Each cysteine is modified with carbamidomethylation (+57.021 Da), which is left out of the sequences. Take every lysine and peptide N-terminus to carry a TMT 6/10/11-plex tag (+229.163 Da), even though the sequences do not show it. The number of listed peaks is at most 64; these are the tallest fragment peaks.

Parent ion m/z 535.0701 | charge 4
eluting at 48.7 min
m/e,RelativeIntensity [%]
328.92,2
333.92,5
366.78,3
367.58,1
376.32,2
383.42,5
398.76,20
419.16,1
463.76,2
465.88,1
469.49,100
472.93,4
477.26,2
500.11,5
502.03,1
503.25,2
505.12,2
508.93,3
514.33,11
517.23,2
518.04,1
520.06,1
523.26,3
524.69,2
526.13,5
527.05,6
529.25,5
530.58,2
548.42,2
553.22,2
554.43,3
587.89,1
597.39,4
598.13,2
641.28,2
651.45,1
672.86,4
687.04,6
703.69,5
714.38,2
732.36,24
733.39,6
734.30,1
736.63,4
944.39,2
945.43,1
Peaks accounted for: 376.32 is y1; 732.36 is y5; 366.78 is y5++; 472.93 is y7++; 687.04 is y9++; 736.63 is y10++; 553.22 is b3; 383.42 is b5++; 597.39 is b7++; 398.76 is b7+++; 469.49 is b9+++; 733.39 is y5 iso1
Candidate sequences:
1) EGHLVAKPDPSATK (prob. 99%)
Formula: C87[13C]12H164N21[15N]3O27 | Calculated monoisotopic mass: 2136.2511 Da | Explained intensity: 67% | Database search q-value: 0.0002 | Protein: Lysosomal-trafficking regulator (Lyst, P97412) | Taxon: Mus musculus

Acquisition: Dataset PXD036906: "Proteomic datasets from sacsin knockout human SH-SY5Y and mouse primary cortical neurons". In terms of species, the sample is from Mus musculus. Enzyme used for proteolysis: trypsin. Fragmentation used: CID. Low-resolution MS/MS; allow 0.5 m/z on fragment masses.